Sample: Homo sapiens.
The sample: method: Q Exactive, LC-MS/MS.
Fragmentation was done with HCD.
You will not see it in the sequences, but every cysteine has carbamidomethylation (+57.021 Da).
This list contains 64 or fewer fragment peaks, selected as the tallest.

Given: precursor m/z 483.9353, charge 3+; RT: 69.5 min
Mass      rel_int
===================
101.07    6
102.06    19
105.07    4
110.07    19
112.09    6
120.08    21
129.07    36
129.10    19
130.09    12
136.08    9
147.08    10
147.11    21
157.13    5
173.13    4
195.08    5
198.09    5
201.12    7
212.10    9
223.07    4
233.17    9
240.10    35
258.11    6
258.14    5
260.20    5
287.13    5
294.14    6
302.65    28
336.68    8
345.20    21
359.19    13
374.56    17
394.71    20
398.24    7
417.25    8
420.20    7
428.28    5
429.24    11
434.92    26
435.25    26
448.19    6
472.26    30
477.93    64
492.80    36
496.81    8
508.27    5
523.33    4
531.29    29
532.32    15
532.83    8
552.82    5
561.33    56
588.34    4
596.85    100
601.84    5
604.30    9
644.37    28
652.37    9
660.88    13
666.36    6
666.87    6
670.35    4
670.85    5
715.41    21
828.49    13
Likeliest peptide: EQAHRIALNLRE, probability 99%
Modifications: none
Monoisotopic mass: 1448.7848 Da
Precursor error: -0.5 ppm
Intensity explained: 60%
Source protein: Formimidoyltransferase-cyclodeaminase (FTCD, O95954)
Protein positions: 194-205
Peak annotations:
417.25 y3
531.29 y4
644.37 y5
715.41 y6
828.49 y7
492.80 y8²⁺
561.33 y9²⁺
374.56 y9³⁺
596.85 y10²⁺
398.24 y10³⁺
660.88 y11²⁺
258.11 b2
287.13 y2-NH3
552.82 y9-NH3²⁺
588.34 y10-NH3²⁺
652.37 y11-NH3²⁺
240.10 b2-H2O
448.19 b4-H2O
604.30 b5-H2O
302.65 b5-H2O²⁺
359.19 b6-H2O²⁺
394.71 b7-H2O²⁺
508.27 b9-H2O²⁺
102.06 a1
477.93 precursor-H2O³⁺
101.07 immonium Q
110.07 immonium H
112.09 immonium R-NH3